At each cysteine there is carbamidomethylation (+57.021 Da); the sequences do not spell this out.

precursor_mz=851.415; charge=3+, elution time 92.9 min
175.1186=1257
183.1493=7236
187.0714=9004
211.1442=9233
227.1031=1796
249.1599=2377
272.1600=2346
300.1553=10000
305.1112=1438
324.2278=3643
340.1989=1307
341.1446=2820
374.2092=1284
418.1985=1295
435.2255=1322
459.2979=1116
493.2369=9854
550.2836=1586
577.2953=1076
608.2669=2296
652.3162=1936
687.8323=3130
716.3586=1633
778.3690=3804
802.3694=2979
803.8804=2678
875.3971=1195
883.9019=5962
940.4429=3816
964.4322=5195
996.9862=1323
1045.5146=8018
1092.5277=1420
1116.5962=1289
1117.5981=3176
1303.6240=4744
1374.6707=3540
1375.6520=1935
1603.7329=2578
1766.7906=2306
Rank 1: GELYPIIYGGDAPNKGEGIDGSSSR 99%
Modified residues: none
Elemental formula: C110H170N30O40
Cleavages seen: 15 of 24
Precursor neutral mass: 2551.223 Da
Identified fragments: 175.1186 -> y1 | 183.1493 -> internal PI-CO | 187.0714 -> b2 | 211.1442 -> internal PI | 272.1600 -> a3 | 300.1553 -> b3 | 324.2278 -> internal PII | 340.1989 -> internal PNK | 341.1446 -> internal GDAP | 374.2092 -> internal LYP | 493.2369 -> y5 | 608.2669 -> y6 | 652.3162 -> y13++ | 687.8323 -> y14++ | 778.3690 -> y8 | 802.3694 -> y17++ | 883.9019 -> y18++ | 940.4429 -> y19++ | 964.4322 -> y10 | 996.9862 -> y20++ | 1045.5146 -> y21++ | 1092.5277 -> y11 | 1303.6240 -> y13 | 1374.6707 -> y14 | 1603.7329 -> y17 | 1766.7906 -> y18

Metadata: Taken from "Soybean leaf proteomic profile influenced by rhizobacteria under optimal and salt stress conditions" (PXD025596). Taxon: Glycine max. Recorded for this sample: material: leaf; setting: growth chamber, vermiculite; time: 28 days after planting. Enzyme used for proteolysis: trypsin. Mass spectrometer used: Q Exactive HF.